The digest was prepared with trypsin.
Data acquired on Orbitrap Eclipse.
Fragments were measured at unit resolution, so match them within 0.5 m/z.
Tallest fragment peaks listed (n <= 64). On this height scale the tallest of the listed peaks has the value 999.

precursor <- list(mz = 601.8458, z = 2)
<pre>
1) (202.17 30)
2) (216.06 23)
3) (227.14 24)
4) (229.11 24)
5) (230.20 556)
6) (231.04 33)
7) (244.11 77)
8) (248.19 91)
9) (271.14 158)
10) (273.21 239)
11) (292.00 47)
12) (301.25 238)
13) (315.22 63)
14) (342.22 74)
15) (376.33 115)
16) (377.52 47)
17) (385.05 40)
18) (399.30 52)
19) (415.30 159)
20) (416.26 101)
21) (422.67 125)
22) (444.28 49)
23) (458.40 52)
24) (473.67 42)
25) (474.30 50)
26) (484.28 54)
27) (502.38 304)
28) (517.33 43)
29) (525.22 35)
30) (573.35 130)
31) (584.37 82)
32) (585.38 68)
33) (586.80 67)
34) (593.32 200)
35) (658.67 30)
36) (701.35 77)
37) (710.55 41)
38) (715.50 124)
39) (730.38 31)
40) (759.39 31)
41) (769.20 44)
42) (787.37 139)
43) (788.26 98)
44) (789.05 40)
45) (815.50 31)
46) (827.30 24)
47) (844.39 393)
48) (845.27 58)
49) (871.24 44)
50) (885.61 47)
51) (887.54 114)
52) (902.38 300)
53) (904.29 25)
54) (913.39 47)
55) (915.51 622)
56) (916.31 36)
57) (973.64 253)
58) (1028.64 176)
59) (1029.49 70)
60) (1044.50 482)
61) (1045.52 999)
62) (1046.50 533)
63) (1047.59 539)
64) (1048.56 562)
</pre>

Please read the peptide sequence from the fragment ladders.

For precursor m/z 601.8458 and charge 2+: neutral mass 1201.677 Da.

For the b series, read from the N-terminus and start from a proton (1.007):
b1 301.25: +300.24 = A with the terminal +229.16
b2 415.30: +114.05 = N
b3 502.38: +87.08 = S
b5 787.37: +284.99 = a gap that fits E + R, or V + W (order open)
b6 844.39: +57.02 = G
b7 915.51: +71.12 = A
b8 1028.64: +113.13 = L/I
Last b ion to MH+ minus water: 156.03 = R

Together the steps give (+229.16)-ANS[gap 284.99]GALR, with each open stretch written as its mass. Any L could be I.

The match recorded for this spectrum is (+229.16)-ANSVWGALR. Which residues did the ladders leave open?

284.99: VW, 285.148 by calculation
The peptide's calculated mass is 1201.677 Da.

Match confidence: almost certain
Peaks accounted for:
271.14 y2-17
273.21 a1
301.25 b1
342.22 y3-17
399.30 y4-17
415.30 b2
474.30 a3
484.28 b3-18
502.38 b3
573.35 a4
584.37 b4-17 or y5-18
701.35 y6
787.37 b5
827.30 b6-17
844.39 b6
845.27 b6+i
887.54 a7
902.38 y8
915.51 b7
916.31 b7+i
1028.64 b8
1029.49 b8+i